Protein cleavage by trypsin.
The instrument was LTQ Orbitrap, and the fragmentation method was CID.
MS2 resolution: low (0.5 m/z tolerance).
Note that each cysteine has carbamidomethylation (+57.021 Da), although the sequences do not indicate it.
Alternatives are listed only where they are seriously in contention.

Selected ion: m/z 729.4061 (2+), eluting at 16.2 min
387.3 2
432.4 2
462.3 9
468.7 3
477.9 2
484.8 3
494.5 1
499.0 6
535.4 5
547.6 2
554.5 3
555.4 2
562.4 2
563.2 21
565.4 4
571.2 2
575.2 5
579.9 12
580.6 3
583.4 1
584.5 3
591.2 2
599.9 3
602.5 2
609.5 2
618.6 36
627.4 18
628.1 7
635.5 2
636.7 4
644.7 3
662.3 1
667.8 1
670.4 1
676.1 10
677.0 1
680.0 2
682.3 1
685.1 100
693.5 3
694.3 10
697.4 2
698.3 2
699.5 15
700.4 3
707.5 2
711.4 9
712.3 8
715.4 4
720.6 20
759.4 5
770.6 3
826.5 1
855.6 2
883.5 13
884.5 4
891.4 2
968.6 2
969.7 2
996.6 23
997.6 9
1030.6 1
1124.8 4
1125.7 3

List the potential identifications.
#1 VAEKRDALLKEDA (very strong, 99%)

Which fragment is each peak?
462.3 = y4 | 575.2 = y5 | 579.9 = y10^2 | 584.5 = b5 | 618.6 = b11-18^2 | 627.4 = b11^2 | 685.1 = b12^2 | 699.5 = b6 | 700.4 = b6 isotope | 720.6 = prec-18^2 | 759.4 = y7 | 770.6 = b7 | 883.5 = b8 | 884.5 = b8 isotope | 996.6 = b9 | 997.6 = b9 isotope | 1124.8 = b10 | 1125.7 = b10 isotope

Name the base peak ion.
m/z 685.1 is assigned as b12^2, that is, the first 12 residues (VAEKRDALLKED), charge 2+.

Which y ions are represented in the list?
y4, y5, y7 and y10.